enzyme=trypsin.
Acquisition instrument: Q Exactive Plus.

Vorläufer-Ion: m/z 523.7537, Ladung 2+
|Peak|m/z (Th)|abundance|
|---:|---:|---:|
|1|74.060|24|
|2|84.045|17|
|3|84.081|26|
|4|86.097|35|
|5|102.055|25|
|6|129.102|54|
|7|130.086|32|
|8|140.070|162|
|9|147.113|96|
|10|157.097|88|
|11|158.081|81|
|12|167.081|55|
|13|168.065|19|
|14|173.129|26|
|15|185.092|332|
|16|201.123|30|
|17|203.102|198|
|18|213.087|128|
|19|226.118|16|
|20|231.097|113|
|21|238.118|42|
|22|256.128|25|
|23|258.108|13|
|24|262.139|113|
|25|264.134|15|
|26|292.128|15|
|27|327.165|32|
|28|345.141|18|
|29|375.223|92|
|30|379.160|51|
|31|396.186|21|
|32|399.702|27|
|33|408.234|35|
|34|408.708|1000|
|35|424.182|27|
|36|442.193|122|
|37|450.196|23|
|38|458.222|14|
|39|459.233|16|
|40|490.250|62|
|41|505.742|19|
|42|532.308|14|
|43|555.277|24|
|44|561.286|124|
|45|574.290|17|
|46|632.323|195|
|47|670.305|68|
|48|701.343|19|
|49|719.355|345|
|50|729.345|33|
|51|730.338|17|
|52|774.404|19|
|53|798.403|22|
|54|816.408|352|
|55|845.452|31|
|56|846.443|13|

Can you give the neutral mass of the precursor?
Subtract 1.00728 from the m/z and multiply the result by 2: 1045.493 Da.

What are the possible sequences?
1. ETPSAADIDK, 0.99

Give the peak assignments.
74.060 → imm(T)
84.045 → imm(E-H2O)
84.081 → imm(K-NH3)
86.097 → imm(L/I)
102.055 → a1
129.102 → y1-H2O
130.086 → y1-NH3
147.113 → y1
157.097 → int(PS-CO)
167.081 → int(PS-H2O)
185.092 → int(PS)
203.102 → a2
213.087 → b2-H2O
231.097 → b2
238.118 → int(PSA-H2O)
256.128 → int(PSA)
258.108 → int(AAD)
262.139 → y2
327.165 → int(PSAA)
345.141 → int(SAAD)
375.223 → y3
399.702 → y8-H2O++
408.708 → y8++
442.193 → int(PSAAD)
459.233 → y9++
490.250 → y4
555.277 → int(PSAADI)
561.286 → y5
632.323 → y6
701.343 → y7-H2O
719.355 → y7
798.403 → y8-H2O
816.408 → y8

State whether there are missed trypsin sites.
It has none.

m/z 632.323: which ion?
That's y6 at m/z 632.323, in other words the last 6 residues (AADIDK), charge 1+.